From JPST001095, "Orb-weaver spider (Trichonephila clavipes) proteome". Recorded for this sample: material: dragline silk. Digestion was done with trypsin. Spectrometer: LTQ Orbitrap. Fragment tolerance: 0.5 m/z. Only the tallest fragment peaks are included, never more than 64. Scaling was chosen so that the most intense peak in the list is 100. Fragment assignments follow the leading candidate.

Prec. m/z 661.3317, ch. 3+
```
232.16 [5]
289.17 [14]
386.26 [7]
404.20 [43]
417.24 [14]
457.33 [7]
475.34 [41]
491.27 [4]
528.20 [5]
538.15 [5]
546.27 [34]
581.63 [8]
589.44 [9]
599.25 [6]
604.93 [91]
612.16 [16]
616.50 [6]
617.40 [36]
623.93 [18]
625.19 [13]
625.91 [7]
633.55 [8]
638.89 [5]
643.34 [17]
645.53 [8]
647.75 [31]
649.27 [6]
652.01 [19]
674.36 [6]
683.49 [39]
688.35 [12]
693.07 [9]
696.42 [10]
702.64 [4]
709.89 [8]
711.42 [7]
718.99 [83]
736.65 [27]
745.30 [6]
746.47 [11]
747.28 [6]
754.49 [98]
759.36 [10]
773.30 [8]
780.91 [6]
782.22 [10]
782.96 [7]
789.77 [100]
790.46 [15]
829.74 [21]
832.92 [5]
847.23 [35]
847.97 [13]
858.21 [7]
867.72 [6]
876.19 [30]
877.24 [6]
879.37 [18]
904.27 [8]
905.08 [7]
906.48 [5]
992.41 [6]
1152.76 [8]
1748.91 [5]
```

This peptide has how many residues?
Residue count: 24.

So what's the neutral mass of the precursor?
Neutral mass: 1980.973 Da; formula: (m/z − 1.00728) × 3.

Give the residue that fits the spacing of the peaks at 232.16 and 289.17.
The spacing of 57.01 matches glycine (G), whose residue mass is 57.02.

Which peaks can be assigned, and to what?
232.16: y2; 289.17: y3; 404.20: y4; 475.34: y5; 546.27: y6; 617.40: y7; 688.35: y8; 759.36: y9; 1152.76: b14; 612.16: b15²⁺; 647.75: b16²⁺; 683.49: b17²⁺; 718.99: b18²⁺; 789.77: b20²⁺; 847.23: b21²⁺; 876.19: b22²⁺; 386.26: y4-H2O; 457.33: y5-H2O; 528.20: y6-H2O; 599.25: y7-H2O; 992.41: b12-H2O; 638.89: b16-H2O²⁺; 674.36: b17-H2O²⁺; 709.89: b18-H2O²⁺; 745.30: b19-H2O²⁺; 780.91: b20-H2O²⁺; 754.49: b19²⁺ or b8; 904.27: b23²⁺ or y23-H2O²⁺

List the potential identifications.
RLGPGGESGGAAAAAAAAAADGGR (very high, 99%)

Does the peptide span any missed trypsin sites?
1 missed, following R1.

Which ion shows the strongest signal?
The peak at m/z 789.77 comes from b20²⁺, that is, the first 20 residues (RLGPGGESGGAAAAAAAAAA), charge 2+.

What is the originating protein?
Major ampullate spidroin 3B variant 1 (MaSp3B1, A0A8X6WL15), residues 2453 to 2476 (shared; other genes: 1).

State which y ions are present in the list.
y2, y3, y4, y5, y6, y7, y8 and y9.